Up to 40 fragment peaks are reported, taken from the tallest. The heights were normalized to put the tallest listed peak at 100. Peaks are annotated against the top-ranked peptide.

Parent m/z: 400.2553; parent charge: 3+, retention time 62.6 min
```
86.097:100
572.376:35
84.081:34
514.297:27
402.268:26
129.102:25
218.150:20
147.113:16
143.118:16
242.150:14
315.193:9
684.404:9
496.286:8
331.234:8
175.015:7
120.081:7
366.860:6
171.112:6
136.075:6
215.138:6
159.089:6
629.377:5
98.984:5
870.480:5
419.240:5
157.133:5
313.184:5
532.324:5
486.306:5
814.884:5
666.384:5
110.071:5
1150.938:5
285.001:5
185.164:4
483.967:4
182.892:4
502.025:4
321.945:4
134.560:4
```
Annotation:
m/z 147.113: y1+ +K
m/z 218.150: y2+ +A
m/z 331.234: y3+ +I
m/z 402.268: y4+ +A
m/z 572.376: y6+ +GL
m/z 514.297: b6+
m/z 684.404: b8+ +LG
m/z 129.102: y1-H2O+
m/z 496.286: b6-H2O+
m/z 486.306: a6+
m/z 143.118: int(LG-CO)
m/z 171.112: int(LG)
m/z 242.150: int(GLA)
m/z 84.081: K-NH3 immonium
m/z 86.097: L/I immonium
Hits:
#1 KLGGTGLGLAIAK 99%
Mods: none | Elemental formula: C54H99N15O15 | Theoretical neutral mass: 1197.7445 Da | Precursor error: -0.4 ppm | Intensity explained: 72% | Bonds covered: 7 of 12 | Protein: histidine kinase (BATR1942_18290, A0ABN3ZF03) | Protein positions: 560-572 | Taxon: Bacillus atrophaeus | Observed mass: 1197.744 Da

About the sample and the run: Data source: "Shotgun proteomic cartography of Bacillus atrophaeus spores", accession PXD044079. The sample originates from Bacillus atrophaeus ATCC 9372. Spore proteins briefly migrated on SDS-PAGE, excised as a single band, trypsin digested, and analysed by LC-MS/MS on a Q Exactive HF. Conditions of this sample: strain: ATCC 9372; material: spores; extract: SDS-PAGE single band, trypsin digest. The proteins were cleaved with trypsin. The data come from Q Exactive HF.